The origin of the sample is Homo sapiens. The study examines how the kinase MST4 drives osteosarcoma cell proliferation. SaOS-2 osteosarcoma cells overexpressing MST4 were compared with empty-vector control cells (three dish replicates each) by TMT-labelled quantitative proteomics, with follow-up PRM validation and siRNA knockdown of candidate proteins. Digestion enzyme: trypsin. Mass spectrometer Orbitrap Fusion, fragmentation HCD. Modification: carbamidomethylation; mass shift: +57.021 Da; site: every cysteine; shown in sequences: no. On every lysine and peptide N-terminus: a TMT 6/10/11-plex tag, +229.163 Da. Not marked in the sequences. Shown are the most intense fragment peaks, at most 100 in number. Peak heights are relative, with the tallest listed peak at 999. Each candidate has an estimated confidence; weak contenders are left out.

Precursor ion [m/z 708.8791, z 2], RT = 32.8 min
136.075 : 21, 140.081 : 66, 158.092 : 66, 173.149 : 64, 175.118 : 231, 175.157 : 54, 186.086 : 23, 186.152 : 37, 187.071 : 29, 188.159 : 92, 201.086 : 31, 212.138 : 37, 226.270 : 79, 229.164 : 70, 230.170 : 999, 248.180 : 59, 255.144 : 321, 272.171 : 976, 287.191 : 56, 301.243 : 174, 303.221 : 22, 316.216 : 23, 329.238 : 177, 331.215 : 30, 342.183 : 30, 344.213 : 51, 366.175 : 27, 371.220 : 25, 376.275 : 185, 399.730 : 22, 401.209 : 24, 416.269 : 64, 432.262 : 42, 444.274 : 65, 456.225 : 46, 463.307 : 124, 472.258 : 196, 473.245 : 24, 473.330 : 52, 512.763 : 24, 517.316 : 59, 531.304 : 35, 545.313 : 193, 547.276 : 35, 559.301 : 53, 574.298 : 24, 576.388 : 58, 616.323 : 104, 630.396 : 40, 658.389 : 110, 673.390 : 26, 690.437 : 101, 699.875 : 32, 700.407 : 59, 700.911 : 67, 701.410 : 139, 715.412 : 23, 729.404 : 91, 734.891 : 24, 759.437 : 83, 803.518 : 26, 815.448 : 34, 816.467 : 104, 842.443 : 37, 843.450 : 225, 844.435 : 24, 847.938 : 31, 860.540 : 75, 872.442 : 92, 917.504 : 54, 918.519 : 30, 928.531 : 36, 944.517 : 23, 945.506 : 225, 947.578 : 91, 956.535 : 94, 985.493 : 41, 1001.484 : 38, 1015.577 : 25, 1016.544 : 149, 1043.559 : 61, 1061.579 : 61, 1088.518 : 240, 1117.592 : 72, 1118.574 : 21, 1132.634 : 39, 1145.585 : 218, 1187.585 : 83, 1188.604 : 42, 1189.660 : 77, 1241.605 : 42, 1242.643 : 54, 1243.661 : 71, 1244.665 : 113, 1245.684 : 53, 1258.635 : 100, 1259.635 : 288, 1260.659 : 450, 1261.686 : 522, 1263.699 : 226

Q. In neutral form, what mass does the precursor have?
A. M = (m/z − 1.00728) × 2 = 1415.744 Da.

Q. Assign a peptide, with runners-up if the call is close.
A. VSELTGEAEPR
Reliability: 99%

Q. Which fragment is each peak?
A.
* 175.118 = y1
* 272.171 = y2
* 401.209 = y3
* 472.258 = y4
* 872.442 = y8
* 1001.484 = y9
* 1088.518 = y10
* 329.238 = b1
* 416.269 = b2
* 545.313 = b3
* 658.389 = b4
* 759.437 = b5
* 816.467 = b6
* 945.506 = b7
* 1016.544 = b8
* 1145.585 = b9
* 1242.643 = b10
* 158.092 = y1-NH3
* 255.144 = y2-NH3
* 301.243 = a1
* 517.316 = a3
* 630.396 = a4
* 1117.592 = a9
* 699.875 = precursor-H2O++
* 230.170 = whole tag

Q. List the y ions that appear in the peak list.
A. y1, y2, y3, y4, y8, y9 and y10.

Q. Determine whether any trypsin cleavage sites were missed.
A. Count: 0.

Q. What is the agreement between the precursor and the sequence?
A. Theoretical m/z 708.8802; mass error -1.6 ppm.

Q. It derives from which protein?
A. Nuclear transcription factor Y subunit gamma (NFYC, Q13952), residues 324 to 334.